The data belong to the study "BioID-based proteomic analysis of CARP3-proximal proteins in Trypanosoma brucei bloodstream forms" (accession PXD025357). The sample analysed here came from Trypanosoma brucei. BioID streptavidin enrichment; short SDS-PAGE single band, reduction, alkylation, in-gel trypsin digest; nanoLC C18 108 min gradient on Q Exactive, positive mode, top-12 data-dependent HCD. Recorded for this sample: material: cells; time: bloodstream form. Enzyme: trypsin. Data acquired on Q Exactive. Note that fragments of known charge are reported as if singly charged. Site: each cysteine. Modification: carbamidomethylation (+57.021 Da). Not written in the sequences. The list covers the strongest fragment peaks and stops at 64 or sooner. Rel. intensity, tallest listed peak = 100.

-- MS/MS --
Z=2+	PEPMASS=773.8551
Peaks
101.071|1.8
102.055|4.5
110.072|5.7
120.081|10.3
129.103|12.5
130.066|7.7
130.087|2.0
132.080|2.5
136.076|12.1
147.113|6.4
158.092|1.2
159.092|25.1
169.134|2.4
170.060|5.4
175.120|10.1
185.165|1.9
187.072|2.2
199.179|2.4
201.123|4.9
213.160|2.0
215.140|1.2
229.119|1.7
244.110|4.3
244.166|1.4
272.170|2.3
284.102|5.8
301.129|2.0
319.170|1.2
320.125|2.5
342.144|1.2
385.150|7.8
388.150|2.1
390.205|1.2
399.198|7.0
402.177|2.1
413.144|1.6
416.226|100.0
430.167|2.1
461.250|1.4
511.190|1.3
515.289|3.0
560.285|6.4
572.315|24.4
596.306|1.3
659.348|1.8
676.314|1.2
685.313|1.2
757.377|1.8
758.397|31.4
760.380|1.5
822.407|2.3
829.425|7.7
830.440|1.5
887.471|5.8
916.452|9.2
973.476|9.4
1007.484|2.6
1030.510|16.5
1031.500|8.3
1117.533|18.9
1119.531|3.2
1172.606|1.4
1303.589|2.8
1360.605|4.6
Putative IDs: {"WGGESGGSAWGVPGSR": 0.99}
Molecular formula: C67H95N21O22
Calculated monoisotopic mass: 1545.6961 Da
Backbone bonds with an ion: 14 of 15
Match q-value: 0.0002
Protein match: Intraflagellar transport protein IFT88, putative (Tb11.55.0006, Q386Y0)
Position in protein: 63-78
Taxon: Trypanosoma brucei
Neutral mass: 1545.696 Da
Assigned peaks:
y4 416.226
y7 758.397
Imm-W 159.092
y6 572.315
y12 1117.533
y11 1030.510
y1 175.120
y10 973.476
y9 916.452
y8 829.425
y4-NH3 399.198
y15 1360.605
Imm-E 102.055
b2 244.110
y5 515.289
y14 1303.589
internal GE 187.072
b4 430.167
a4 402.177
b3 301.129
y3 319.170
y1-NH3 158.092